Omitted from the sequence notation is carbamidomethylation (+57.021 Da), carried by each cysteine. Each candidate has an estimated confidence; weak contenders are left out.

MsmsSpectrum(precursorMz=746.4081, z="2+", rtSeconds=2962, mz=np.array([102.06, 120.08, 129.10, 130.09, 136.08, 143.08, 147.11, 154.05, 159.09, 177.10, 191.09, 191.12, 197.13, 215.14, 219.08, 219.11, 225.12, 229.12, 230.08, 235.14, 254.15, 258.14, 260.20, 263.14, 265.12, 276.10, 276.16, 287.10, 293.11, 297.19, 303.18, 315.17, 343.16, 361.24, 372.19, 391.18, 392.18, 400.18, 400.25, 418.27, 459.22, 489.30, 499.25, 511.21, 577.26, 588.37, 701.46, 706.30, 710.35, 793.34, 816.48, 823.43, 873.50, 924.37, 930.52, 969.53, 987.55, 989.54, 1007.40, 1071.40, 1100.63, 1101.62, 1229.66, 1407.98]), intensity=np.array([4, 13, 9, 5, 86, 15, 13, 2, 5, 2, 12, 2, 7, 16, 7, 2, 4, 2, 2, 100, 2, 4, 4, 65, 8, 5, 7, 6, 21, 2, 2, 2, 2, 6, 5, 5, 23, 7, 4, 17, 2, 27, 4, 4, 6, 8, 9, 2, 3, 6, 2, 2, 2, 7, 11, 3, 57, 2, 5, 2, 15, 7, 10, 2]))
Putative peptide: VYEIGGGDLVAGTIK (prob. 99%)
Chemical formula: C67H110N16O22
Calculated mass: 1490.7981 Da
Precursor mass error: +2.4 ppm
Protein: Glutamate mutase epsilon subunit (glmE, S6A3L8)
Position in protein: 383-397
Precursor neutral mass: 1490.802 Da
Order not fixed by the main ion series: V1-Y2
Fragment annotation: 102.06 -> imm E, 129.10 -> y1-H2O, 130.09 -> y1-NH3, 136.08 -> imm Y, 147.11 -> y1, 197.13 -> int(TI-H2O), 215.14 -> int(TI), 229.12 -> int(DL), 230.08 -> int(GGD), 235.14 -> a2, 260.20 -> y2, 263.14 -> b2, 265.12 -> int(YE-CO), 287.10 -> int(GGGD), 293.11 -> int(YE), 343.16 -> int(GGDL), 361.24 -> y3, 392.18 -> b3, 400.25 -> y4-H2O, 418.27 -> y4, 489.30 -> y5, 588.37 -> y6, 701.46 -> y7, 816.48 -> y8, 873.50 -> y9, 930.52 -> y10, 987.55 -> y11, 1100.63 -> y12
Probable co-eluting peptide: SMGFM(+15.99)MSEWDEK, charge 2, m/z 747.29; its peaks: 219.08 -> b2, 276.10 -> b3, 276.16 -> y2, 391.18 -> y3, 577.26 -> y4, 793.34 -> y6

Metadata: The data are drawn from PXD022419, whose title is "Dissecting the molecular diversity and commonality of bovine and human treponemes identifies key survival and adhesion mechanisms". The proteins underwent trypsin digestion. Instrument of acquisition: Q Exactive.